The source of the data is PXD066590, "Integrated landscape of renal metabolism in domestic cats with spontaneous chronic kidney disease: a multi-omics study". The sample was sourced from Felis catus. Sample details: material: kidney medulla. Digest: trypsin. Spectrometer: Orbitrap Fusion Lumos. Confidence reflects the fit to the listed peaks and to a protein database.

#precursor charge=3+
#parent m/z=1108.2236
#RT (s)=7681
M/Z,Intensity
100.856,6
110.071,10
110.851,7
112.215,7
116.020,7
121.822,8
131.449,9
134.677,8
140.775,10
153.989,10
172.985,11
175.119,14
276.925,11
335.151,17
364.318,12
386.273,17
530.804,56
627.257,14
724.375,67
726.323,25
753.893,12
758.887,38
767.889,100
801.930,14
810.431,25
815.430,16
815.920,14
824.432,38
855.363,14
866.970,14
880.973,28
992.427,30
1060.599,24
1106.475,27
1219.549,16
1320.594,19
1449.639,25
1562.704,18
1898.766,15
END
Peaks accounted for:
mz,ion
110.071,imm H
175.119,y1+
335.151,y2+
386.273,b1+
530.804,b7++
627.257,y4+
724.375,b11++
726.323,y5+
758.887,b12-H2O++
767.889,b12++
815.430,b13-H2O++
815.920,b13-NH3++
824.432,b13++
855.363,y6+
880.973,b14++
992.427,y7+
1060.599,b7+
1106.475,y8+
1219.549,y9+
1320.594,y10+
1449.639,y11+
Candidates:
- [+229.1629]-RPVTYVDQSGDSIIIETLNHEVYEC[+57.0215]R (prob. 99%)
Modifications: a TMT 6/10/11-plex tag on the N-terminus and carbamidomethylation on C25
Calculated mass: 3321.6502 Da
Error: -0.4 ppm
Intensity explained: 75%
Bonds covered: 16 of 25
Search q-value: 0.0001
Source protein: Amine oxidase (MAOA, A0ABI7VU70)
Position in protein: 841-866
Species: Felis catus
Order taken from the database: P2-D7, Q8-D11, Y23-E24